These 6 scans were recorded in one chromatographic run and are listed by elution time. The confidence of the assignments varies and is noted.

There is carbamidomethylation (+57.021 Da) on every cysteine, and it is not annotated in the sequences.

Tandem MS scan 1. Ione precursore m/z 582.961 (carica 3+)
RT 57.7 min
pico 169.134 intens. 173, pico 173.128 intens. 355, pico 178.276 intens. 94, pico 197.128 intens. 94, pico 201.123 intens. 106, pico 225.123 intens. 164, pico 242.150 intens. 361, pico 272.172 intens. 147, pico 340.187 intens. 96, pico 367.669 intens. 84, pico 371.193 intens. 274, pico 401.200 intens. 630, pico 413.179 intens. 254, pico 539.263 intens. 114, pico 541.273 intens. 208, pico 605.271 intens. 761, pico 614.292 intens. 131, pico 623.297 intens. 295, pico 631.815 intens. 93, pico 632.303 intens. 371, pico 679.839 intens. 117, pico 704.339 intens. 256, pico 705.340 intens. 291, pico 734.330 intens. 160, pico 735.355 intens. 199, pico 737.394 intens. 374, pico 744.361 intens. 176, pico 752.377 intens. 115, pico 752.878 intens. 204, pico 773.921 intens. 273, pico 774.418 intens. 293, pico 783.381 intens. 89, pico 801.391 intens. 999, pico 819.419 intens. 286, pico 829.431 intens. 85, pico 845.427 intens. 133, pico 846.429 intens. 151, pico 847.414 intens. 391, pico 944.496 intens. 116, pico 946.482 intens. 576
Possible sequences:
1. LQEIPELVPVGEM[Oxidation]PR and an aluminium ion in place of three protons (+23.958 Da), position not fixed by the fragments, 90%
Fragment ions: y2 = 272.172; y5 = 605.271; y6 = 704.339; y7 = 801.391; y7 2+ = 401.200; y11 2+ = 632.303; b2 = 242.150; b3 = 371.193; b6 = 734.330; b7 = 847.414; b8 = 946.482; y5-CH4SO = 541.273; y7-CH4SO = 737.394; y7-H2O = 783.381; y11-H2O 2+ = 623.297; y12-H2O 2+ = 679.839; y13-H2O 2+ = 744.361; b2-NH3 = 225.123; a7 = 819.419; int(VP-CO) = 169.134; int(VP) = 197.128; int(EIP) = 340.187

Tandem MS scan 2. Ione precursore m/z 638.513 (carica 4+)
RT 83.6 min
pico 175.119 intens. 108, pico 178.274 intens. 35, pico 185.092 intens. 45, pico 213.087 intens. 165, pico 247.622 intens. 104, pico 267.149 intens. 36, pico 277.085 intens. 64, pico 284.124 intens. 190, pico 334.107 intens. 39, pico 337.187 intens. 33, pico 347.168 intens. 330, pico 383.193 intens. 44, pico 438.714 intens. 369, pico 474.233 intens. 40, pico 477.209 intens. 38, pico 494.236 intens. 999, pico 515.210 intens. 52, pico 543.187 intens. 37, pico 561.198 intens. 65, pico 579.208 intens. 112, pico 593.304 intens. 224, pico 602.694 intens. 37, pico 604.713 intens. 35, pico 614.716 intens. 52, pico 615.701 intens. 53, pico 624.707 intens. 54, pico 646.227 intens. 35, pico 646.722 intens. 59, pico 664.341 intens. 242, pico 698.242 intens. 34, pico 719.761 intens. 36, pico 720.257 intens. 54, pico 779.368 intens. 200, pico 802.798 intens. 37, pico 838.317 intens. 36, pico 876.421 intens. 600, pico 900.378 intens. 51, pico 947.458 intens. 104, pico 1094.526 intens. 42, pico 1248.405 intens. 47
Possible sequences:
1. M[Oxidation]EGSTGFDGDATTFFAPDAVFGDR and an aluminium ion in place of three protons (+23.958 Da), position not fixed by the fragments, 90%
Fragment ions: y1 = 175.119; y3 = 347.168; y4 = 494.236; y4 2+ = 247.622; y5 = 593.304; y6 = 664.341; y7 = 779.368; y8 = 876.421; y8 2+ = 438.714; y9 = 947.458; y9 2+ = 474.233; y10 = 1094.526; b2 = 277.085; b3 = 334.107; b6 = 579.208; y4-NH3 = 477.209; b2-CH4SO = 213.087; b6-CH4SO = 515.210; b6-H2O = 561.198; int(APD) = 284.124; int(PDAV) = 383.193

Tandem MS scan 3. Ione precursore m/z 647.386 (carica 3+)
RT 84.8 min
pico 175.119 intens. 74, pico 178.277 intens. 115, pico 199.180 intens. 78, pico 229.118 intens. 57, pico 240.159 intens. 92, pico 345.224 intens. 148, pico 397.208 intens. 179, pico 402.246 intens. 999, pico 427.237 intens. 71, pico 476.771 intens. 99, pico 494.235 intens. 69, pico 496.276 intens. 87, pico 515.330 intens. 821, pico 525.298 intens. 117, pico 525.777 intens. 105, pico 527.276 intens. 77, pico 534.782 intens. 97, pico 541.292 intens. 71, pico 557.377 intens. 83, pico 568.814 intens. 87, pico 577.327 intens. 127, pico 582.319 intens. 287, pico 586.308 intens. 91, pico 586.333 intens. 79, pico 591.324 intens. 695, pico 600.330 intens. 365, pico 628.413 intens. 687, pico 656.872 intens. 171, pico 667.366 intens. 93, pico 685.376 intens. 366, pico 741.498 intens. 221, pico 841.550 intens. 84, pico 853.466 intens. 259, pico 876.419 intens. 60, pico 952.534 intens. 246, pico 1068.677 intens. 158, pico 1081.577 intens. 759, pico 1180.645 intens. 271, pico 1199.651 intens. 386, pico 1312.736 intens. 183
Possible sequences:
1. RLQFNET[Dehydrated]LSKLILGGLR, 20%
2. RLQFNETLS[Dehydrated]KLILGGLR, 10%
3. RLQFNE[Dehydrated]TLSKLILGGLR, 10%
4. another sequence or form, 60%
Positional isomers that this scan does not fully resolve.
Fragment ions for the leading candidate: y1 = 175.119; y3 = 345.224; y4 = 402.246; y5 = 515.330; y6 = 628.413; y7 = 741.498; b10 = 1199.651; b10 2+ = 600.330; b11 = 1312.736; b11 2+ = 656.872; b9-H2O 2+ = 527.276; b10-H2O 2+ = 591.324

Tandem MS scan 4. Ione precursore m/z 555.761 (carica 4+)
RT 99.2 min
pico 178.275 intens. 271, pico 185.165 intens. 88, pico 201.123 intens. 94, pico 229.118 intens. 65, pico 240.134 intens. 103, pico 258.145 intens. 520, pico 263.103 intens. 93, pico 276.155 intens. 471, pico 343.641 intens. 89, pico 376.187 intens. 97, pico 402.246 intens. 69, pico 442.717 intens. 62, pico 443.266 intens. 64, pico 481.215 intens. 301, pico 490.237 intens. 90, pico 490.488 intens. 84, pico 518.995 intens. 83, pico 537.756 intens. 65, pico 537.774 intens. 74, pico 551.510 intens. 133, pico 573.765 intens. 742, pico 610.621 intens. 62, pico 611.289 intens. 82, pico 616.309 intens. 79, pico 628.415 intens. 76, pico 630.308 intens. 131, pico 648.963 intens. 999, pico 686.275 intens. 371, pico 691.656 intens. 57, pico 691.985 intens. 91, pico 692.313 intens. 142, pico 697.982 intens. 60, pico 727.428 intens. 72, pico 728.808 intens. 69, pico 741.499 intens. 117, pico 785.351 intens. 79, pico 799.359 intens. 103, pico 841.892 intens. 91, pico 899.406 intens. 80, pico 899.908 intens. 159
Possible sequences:
1. FDILFLMLDIPSRDDDEK plus a calcium ion in place of two protons (+37.947 Da), site not determined, 40%
2. another sequence or form, 60%
Fragment ions: y2 = 276.155; y8 2+ = 481.215; y9 2+ = 537.756; y16 4+ = 490.237; y17 3+ = 691.656; y17 4+ = 518.995; b2 = 263.103; b3 = 376.187; y2-H2O = 258.145; precursor-NH3 4+ = 551.510; int(PSRDDD) = 686.275; y16 4+ isotope = 490.488; y17 3+ isotope = 691.985; y17 3+ 2nd isotope = 692.313

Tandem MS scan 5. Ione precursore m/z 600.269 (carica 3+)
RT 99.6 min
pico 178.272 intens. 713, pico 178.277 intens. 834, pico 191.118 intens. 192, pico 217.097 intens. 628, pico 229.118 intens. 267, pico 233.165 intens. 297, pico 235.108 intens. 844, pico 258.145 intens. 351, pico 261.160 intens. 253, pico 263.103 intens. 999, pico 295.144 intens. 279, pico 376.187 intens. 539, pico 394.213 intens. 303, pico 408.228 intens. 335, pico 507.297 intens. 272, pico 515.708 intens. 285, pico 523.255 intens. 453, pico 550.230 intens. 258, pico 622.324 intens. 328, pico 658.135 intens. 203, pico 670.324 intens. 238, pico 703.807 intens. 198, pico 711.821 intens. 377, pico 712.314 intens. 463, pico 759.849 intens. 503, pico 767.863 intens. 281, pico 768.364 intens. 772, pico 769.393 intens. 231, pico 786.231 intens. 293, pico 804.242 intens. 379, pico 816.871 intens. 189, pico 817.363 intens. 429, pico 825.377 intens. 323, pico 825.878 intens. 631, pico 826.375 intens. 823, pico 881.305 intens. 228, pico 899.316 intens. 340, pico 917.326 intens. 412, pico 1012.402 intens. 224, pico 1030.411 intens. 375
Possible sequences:
1. FDLFFVILDDCNEK with an aluminium ion in place of three protons (+23.958 Da) (unlocalised), 90%
Fragment ions: y4 = 550.230; y6 = 804.242; y7 = 917.326; y8 = 1030.411; y8 2+ = 515.708; y11 2+ = 712.314; y13 2+ = 826.375; b2 = 263.103; b3 = 376.187; b4 = 523.255; b5 = 670.324; b6 = 769.393; y2-H2O = 258.145; y6-H2O = 786.231; y7-H2O = 899.316; y8-H2O = 1012.402; y12-H2O 2+ = 759.849; y13-H2O 2+ = 817.363; a2 = 235.108; int(DL) = 229.118; int(LF-CO) = 233.165; int(LF) = 261.160; int(FF) = 295.144; int(FFV) = 394.213; int(LFF) = 408.228; int(LFFV) = 507.297

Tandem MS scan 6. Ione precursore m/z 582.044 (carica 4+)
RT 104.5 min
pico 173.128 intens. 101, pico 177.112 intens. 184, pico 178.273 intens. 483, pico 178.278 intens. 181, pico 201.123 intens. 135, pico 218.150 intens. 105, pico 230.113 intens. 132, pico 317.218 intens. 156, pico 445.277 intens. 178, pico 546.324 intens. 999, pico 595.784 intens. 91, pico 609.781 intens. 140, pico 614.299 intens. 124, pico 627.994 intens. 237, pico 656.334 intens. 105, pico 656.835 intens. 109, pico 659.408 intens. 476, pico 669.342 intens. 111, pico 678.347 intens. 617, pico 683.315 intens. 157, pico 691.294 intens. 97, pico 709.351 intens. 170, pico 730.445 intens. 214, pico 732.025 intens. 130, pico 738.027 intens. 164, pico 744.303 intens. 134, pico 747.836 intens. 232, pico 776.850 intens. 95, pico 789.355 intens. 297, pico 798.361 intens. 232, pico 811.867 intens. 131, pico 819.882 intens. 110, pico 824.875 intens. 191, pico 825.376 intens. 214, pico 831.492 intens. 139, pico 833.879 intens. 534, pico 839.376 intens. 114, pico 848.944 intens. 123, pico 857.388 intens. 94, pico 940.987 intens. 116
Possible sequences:
1. LSDEPSDIIPLFETAITQVAK, carrying a calcium ion in place of two protons (+37.947 Da) at an undetermined site, 90%
Fragment ions: y2 = 218.150; y3 = 317.218; y4 = 445.277; y5 = 546.324; y6 = 659.408; y7 = 730.445; y8 = 831.492; y12 2+ = 678.347; y15 2+ = 848.944; y17 2+ = 940.987; b2 = 201.123; b7 = 744.303; b8 = 857.388; y12-H2O 2+ = 669.342; b8-H2O = 839.376; a2 = 173.128; int(TQ) = 230.113

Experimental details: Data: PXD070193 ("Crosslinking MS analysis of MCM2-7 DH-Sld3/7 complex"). Organism: Saccharomyces cerevisiae. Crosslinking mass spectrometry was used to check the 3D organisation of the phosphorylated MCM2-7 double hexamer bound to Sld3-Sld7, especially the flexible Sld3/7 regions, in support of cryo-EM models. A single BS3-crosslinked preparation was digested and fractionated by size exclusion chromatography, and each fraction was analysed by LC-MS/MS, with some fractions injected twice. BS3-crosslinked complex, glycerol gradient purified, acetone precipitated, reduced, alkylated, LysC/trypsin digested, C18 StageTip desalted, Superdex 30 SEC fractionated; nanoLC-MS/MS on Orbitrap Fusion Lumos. Conditions of this sample: run type: fraction series; material: purified MCM2-7 double hexamer-Sld3/Sld7 protein complex; treatment: BS3 crosslinking; dose: 5 mM BS3; extract: tryptic peptides, size exclusion enriched crosslinked peptides; fraction: SEC fraction 8. The digest was prepared with trypsin. Recorded on Orbitrap Fusion Lumos.